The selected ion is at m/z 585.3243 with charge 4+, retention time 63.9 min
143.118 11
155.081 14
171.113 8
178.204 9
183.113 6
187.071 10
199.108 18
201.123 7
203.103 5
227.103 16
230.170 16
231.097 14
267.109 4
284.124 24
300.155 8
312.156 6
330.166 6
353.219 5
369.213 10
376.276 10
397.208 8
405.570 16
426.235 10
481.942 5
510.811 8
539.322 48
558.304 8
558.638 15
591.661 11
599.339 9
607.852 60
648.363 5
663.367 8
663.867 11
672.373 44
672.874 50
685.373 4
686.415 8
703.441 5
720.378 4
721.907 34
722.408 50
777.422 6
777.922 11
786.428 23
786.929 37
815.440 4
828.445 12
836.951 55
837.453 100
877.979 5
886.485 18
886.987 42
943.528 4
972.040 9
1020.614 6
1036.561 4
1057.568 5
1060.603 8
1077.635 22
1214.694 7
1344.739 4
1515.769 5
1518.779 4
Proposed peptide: IGPEGLVTEVEHGGFLGNRK(tmt) (confident)
PTMs: a TMT 6/10/11-plex tag on K20 | Error: +1.6 ppm | Bonds covered: 12 of 19 | From protein: Pyruvate kinase PKLR (Pklr, P53657) | Residues: 231-250 | Stretches of unproven order: I1-G2, P3-E4, G5-L6, G14-L16, G17-R19
Fragment ions: a(2) 143.118 | int GP 155.081 | b(2) 171.113 | int VT-H2O 183.113 | int EG 187.071 | int PE-CO 199.108 | int VT 201.123 | int TE-CO 203.103 | int PE 227.103 | cleaved tag 230.170 | int TE 231.097 | int EH 267.109 | int GPE 284.124 | int EGL 300.155 | int VTE-H2O 312.156 | int VTE 330.166 | a(4) 369.213 | y(1) 376.276 | b(4) 397.208 | y(9) 3+ 405.570 | y(7) 2+ 510.811 | y(8) 2+ 539.322 | y(13) 3+ 558.304 | y(13) 3+ M+1 558.638 | y(9)-NH3 2+ 599.339 | y(9) 2+ 607.852 | y(10)-H2O 2+ 663.367 | y(10)-H2O 2+ M+1 663.867 | y(10) 2+ 672.373 | y(10) 2+ M+1 672.874 | y(4)-NH3 686.415 | y(4) 703.441 | y(11) 2+ 721.907 | y(11) 2+ M+1 722.408 | y(12)-H2O 2+ 777.422 | y(12)-NH3 2+ 777.922 | y(12) 2+ 786.428 | y(12) 2+ M+1 786.929 | y(13)-NH3 2+ 828.445 | y(13) 2+ 836.951 | y(13) 2+ M+1 837.453 | y(14)-NH3 2+ 877.979 | y(14) 2+ 886.485 | y(7) 1020.614 | y(8)-NH3 1060.603 | y(8) 1077.635 | y(9) 1214.694

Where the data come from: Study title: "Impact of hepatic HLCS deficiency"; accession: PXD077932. Sample organism: Mus musculus. Sample details: run type: fraction series; material: liver; genotype: Hlcs floxed; time: 24 h fasted; tmt mix: eGFP-injected control and iCre-injected Hlcs liver knockout; fraction: 13. The proteins were cleaved with trypsin. Fragmentation was carried out by HCD, with Orbitrap Fusion Lumos as the instrument.